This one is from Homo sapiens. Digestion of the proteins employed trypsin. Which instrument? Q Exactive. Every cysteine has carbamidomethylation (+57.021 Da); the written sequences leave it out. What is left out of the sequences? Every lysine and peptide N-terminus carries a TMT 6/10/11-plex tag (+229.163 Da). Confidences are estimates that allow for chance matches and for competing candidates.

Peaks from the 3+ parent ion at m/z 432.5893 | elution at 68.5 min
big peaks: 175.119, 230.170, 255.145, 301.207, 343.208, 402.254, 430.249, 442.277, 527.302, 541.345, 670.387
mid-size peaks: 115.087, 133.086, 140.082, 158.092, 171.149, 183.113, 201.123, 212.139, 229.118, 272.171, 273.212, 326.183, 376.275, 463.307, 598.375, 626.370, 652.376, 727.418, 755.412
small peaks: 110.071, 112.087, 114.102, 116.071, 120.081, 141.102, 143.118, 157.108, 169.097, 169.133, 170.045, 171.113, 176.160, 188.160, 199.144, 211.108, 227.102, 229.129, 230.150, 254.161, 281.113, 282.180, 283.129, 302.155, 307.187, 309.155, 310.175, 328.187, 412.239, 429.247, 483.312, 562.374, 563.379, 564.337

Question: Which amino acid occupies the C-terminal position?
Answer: Residue: arginine (R).

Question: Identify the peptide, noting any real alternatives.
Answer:
  AEPVEVVAPR, 0.99

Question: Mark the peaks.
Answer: 112.087 [Imm-R-NH3], 141.102 [int. AP-CO], 143.118 [int. VA-CO], 157.108 [y1-H2O], 158.092 [y1-NH3], 169.097 [int. AP], 171.113 [int. VA], 171.149 [int. VV-CO], 175.119 [y1], 199.144 [int. VV], 201.123 [int. VE-CO], 211.108 [int. VE-H2O], 227.102 [int. EP], 229.118 [int. VE], 230.170 [cleaved tag], 254.161 [y2-H2O], 255.145 [y2-NH3], 272.171 [y2], 273.212 [a1], 301.207 [b1], 310.175 [int. VEV-H2O], 326.183 [y3-NH3], 328.187 [int. VEV], 343.208 [y3], 402.254 [a2], 412.239 [b2-H2O], 430.249 [b2], 442.277 [y4], 527.302 [b3], 541.345 [y5], 598.375 [a4], 626.370 [b4], 652.376 [y6-H2O], 670.387 [y6], 727.418 [a5], 755.412 [b5]